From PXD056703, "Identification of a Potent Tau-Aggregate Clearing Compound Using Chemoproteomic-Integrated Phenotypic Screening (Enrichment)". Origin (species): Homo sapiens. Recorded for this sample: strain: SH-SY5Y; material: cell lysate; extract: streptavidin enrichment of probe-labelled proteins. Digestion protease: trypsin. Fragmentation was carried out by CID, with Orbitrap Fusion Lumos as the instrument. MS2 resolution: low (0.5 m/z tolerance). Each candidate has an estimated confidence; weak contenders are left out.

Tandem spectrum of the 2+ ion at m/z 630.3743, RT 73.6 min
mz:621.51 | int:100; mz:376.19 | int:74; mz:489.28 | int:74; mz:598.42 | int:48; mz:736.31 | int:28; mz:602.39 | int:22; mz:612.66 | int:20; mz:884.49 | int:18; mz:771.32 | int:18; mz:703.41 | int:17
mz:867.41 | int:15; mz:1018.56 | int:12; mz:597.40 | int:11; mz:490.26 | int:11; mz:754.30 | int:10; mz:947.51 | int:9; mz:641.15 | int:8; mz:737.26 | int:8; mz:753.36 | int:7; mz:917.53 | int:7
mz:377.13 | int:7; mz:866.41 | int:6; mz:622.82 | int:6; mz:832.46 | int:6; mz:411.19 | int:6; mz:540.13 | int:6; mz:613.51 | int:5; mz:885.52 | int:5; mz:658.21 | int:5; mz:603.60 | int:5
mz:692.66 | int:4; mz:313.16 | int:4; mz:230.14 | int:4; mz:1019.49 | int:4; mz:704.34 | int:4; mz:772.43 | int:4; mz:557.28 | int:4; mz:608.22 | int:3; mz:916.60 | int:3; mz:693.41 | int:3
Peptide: QLADETLLK[TMT6plex] [0.99]
Error: +0.4 ppm; Share of listed intensity explained: 75%; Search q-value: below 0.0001; Precursor neutral mass: 1258.734 Da
Peak labels: b(3) = 313.16, y(1) = 376.19, y(1)+i = 377.13, b(4)-NH3 = 411.19, y(2) = 489.28, y(2)+i = 490.26, b(5)-NH3 = 540.13, b(5) = 557.28, y(3) = 602.39, prec-H2O^2 = 621.51, b(6)-NH3 = 641.15, b(6) = 658.21, y(4) = 703.41, y(4)+i = 704.34, b(7)-H2O = 753.36, b(7)-NH3 = 754.30, b(7) = 771.32, b(7)+i = 772.43, y(5) = 832.46, b(8)-H2O = 866.41, b(8)-NH3 = 867.41, b(8) = 884.49, b(8)+i = 885.52, y(6) = 947.51, y(7) = 1018.56, y(7)+i = 1019.49